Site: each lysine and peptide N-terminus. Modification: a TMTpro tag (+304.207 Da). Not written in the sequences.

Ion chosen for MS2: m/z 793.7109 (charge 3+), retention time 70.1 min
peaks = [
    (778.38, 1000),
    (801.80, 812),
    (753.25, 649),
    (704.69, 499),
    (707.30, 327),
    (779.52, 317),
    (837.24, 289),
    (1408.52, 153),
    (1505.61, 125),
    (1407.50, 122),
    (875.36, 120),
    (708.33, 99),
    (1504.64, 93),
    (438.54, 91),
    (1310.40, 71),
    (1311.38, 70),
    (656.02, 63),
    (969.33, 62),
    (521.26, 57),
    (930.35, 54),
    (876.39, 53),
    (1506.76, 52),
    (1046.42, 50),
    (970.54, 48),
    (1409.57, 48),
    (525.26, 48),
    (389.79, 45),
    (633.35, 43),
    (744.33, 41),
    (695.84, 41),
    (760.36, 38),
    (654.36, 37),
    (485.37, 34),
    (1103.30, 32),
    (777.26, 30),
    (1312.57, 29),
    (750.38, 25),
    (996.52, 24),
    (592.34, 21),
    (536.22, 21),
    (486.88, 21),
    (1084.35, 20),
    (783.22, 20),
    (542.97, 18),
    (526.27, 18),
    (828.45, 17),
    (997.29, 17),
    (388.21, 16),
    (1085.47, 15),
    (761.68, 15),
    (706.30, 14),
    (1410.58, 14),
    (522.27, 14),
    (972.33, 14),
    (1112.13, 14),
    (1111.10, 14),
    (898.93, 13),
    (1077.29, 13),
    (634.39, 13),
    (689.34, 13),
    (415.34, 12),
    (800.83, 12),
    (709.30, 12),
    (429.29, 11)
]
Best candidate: TDADAPPPPEDWEEHVNR
Chance of being right: 99%
Modifications: only the fixed ones
Monoisotopic mass: 2378.1100 Da
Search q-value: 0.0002
Measured neutral mass: 2378.111 Da
Order taken from the database: T1-D2, P9-D11, W12-E13, N17-R18
Peak labels: 388.21 -> y3, 438.54 -> b6(2+), 485.37 -> y7(2+), 521.26 -> b2, 522.27 -> b2+i, 525.26 -> y4, 526.27 -> y4+i, 592.34 -> b3, 654.36 -> y5, 656.02 -> y10(2+), 704.69 -> y11(2+), 707.30 -> b4, 708.33 -> b4+i, 750.38 -> a5, 753.25 -> y12(2+), 760.36 -> b5-H2O, 778.38 -> b5, 779.52 -> b5+i, 801.80 -> y13(2+), 837.24 -> y14(2+), 875.36 -> b6, 876.39 -> b6+i, 930.35 -> y16(2+), 969.33 -> y7, 996.52 -> b15(2+), 1046.42 -> b16(2+), 1310.40 -> y10, 1311.38 -> y10+i, 1407.50 -> y11, 1504.64 -> y12

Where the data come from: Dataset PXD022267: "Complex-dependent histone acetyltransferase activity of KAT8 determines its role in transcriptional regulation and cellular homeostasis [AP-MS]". Sample source (organism): Homo sapiens. Sample details: strain: THP-1; material: cells, anti-FLAG immunoprecipitate; treatment: anti-FLAG pull-down; mixed bait: parental, FLAG-KANSL2, FLAG-KANSL3, FLAG-KAT8. Protein cleavage by trypsin. Peptides were fragmented with CID and the spectra were recorded on Orbitrap Fusion Lumos. Fragment m/z values are accurate only to about 0.5.